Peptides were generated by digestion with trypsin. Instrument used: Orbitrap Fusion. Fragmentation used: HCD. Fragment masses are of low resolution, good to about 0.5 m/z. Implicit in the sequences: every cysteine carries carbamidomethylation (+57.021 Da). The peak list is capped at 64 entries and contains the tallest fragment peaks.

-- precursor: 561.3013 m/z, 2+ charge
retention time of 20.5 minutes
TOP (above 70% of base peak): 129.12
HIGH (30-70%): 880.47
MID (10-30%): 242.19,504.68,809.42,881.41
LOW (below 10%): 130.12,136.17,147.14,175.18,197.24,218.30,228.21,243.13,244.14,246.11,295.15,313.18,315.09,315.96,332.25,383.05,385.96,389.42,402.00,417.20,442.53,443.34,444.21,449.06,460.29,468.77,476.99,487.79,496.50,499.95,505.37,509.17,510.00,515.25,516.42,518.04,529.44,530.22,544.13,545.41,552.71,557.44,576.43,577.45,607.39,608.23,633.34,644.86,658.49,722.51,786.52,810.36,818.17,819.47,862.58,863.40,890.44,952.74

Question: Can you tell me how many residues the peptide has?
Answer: Its length is 10 residues.

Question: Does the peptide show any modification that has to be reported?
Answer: No modification to report.

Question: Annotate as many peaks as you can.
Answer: 147.14 y1 +K; 218.30 y2 +A; 332.25 y3 +N; 460.29 y4 +Q; 607.39 y5 +F; 809.42 y7 +SD; 880.47 y8 +A; 504.68 y9^2 +K; 242.19 b2 +LK; 313.18 b3 +A; 515.25 b5 +SD; 129.12 y1-H2O; 443.34 y4-NH3; 608.23 y5 isotope; 810.36 y7 isotope; 881.41 y8 isotope

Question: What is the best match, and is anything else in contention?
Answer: LKASDFQNAK
Confidence: firm

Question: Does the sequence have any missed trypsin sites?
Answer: The enzyme failed to cut after K2, giving a count of 1.

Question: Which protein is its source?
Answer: PepSY domain-containing protein (KEC54_22350, A0AAX3WCC1), residues 139 to 148 (other genes whose proteins hold it: 2).

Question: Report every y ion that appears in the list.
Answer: y1, y2, y3, y4, y5, y7, y8 and y9.